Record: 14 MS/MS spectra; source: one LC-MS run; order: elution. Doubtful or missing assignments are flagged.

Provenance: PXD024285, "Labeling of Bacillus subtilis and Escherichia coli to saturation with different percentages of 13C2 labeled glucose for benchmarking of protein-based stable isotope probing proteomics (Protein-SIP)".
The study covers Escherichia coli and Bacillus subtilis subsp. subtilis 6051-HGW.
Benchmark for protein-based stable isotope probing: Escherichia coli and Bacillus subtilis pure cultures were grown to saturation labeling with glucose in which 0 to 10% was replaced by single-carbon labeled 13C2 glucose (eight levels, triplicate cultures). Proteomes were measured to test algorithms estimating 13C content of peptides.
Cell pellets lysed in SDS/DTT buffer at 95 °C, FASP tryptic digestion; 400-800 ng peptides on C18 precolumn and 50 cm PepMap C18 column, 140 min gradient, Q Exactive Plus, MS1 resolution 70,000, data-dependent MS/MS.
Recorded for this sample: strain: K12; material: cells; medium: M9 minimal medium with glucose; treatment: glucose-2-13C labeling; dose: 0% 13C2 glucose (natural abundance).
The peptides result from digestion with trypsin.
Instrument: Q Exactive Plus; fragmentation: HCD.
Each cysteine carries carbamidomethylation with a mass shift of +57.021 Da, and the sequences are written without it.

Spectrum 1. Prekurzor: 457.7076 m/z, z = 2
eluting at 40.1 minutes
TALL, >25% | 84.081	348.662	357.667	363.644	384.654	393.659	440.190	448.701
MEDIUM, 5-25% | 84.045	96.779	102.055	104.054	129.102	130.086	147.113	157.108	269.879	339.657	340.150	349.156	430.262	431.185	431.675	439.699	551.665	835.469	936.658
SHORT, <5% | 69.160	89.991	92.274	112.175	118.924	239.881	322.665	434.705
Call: no reliable match

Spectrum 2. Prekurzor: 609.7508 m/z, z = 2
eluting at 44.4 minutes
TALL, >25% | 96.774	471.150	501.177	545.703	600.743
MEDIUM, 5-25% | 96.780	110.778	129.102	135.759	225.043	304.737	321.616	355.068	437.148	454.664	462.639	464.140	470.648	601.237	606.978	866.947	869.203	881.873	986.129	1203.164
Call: unknown

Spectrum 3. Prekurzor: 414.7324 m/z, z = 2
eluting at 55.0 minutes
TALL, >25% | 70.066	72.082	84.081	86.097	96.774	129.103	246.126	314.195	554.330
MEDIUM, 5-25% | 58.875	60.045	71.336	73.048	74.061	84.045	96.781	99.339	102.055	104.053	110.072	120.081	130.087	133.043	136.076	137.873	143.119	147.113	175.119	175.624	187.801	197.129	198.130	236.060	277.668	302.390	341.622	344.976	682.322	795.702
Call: no peptide assigned

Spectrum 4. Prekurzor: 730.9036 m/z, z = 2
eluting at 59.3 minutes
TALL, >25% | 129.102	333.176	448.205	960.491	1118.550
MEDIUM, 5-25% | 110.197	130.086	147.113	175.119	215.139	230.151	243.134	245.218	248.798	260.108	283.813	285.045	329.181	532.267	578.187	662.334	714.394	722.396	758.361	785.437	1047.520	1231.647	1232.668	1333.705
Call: no confident match

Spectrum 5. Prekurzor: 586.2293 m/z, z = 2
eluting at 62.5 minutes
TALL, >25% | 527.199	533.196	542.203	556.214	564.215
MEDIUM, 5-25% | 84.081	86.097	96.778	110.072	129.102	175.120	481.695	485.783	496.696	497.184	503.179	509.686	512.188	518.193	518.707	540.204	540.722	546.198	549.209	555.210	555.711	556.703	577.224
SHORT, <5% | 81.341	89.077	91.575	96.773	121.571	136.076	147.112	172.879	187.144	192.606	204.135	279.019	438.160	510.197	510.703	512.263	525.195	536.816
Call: not identified

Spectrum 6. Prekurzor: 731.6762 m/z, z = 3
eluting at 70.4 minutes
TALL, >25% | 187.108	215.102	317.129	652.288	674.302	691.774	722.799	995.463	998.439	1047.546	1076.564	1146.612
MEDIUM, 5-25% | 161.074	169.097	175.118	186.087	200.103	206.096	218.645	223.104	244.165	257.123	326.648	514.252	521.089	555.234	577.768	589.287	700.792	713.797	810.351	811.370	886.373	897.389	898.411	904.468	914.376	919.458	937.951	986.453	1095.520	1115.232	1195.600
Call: no confident match

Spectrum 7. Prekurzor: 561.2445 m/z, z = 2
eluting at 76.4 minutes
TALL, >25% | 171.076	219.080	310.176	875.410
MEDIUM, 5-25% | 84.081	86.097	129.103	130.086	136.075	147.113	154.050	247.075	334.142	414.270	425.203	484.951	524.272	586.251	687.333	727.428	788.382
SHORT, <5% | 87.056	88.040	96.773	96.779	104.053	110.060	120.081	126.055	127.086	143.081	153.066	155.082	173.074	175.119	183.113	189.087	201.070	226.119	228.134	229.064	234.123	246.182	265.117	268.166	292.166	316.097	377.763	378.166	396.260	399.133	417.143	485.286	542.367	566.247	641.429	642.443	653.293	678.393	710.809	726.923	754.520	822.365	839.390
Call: no reliable match

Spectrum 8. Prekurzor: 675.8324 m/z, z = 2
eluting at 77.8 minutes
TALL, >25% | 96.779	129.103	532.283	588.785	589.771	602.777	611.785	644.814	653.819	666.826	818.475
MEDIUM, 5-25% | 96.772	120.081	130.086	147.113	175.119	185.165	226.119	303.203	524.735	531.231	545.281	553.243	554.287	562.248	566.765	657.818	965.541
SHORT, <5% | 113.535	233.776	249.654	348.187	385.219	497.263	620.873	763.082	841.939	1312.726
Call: no peptide assigned

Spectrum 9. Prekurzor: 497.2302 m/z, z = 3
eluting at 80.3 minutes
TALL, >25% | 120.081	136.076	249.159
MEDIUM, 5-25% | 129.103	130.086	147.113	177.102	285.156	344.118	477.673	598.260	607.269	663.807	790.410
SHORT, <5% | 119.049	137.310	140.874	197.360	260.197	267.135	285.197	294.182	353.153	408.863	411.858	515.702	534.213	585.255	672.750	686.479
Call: no peptide assigned

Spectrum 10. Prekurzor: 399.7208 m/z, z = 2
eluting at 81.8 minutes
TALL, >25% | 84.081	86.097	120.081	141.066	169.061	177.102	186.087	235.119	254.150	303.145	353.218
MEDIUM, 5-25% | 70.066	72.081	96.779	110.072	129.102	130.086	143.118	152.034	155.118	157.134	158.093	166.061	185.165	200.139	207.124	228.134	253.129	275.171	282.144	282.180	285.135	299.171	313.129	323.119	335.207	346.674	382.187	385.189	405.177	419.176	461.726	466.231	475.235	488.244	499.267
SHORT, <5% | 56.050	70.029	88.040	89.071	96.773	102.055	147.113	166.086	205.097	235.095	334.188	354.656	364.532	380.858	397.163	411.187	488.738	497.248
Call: unassigned

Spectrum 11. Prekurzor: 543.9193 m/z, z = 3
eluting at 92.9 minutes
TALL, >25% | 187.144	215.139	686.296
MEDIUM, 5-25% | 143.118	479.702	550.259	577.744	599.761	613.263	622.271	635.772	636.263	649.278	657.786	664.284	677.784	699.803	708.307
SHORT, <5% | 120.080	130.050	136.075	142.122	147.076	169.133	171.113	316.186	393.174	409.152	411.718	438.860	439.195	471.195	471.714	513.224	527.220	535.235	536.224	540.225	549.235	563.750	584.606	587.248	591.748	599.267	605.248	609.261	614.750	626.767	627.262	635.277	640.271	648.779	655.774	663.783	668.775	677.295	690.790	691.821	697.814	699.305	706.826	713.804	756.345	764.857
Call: no reliable match

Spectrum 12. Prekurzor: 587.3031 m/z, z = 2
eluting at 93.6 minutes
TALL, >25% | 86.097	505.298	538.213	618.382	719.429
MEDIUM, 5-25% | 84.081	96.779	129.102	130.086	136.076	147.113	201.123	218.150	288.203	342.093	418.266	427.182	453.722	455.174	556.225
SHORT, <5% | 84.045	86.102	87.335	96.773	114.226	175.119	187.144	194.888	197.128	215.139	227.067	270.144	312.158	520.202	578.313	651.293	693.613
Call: none found

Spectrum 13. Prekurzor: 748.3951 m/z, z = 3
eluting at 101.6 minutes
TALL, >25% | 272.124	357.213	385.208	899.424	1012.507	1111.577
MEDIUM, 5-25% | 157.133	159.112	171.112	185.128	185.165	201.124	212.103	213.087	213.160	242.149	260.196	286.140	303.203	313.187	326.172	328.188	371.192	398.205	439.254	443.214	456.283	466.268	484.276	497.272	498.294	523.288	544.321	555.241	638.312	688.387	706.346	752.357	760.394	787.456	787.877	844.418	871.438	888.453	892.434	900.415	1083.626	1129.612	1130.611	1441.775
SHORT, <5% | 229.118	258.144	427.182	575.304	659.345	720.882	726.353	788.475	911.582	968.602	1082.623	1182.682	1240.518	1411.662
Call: none found
Seems to contain ions of: SGLNAENYENFIQTDAAINR (3+, m/z 747.36): 258.144: b3+ | 544.321: y5+ | 659.345: y6+ | 760.394: y7+ | 888.453: y8+

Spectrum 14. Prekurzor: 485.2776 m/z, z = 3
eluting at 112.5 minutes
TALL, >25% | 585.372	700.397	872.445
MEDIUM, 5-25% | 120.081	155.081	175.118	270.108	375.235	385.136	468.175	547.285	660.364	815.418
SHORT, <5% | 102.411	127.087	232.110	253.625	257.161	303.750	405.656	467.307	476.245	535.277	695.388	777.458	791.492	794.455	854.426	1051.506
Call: no reliable match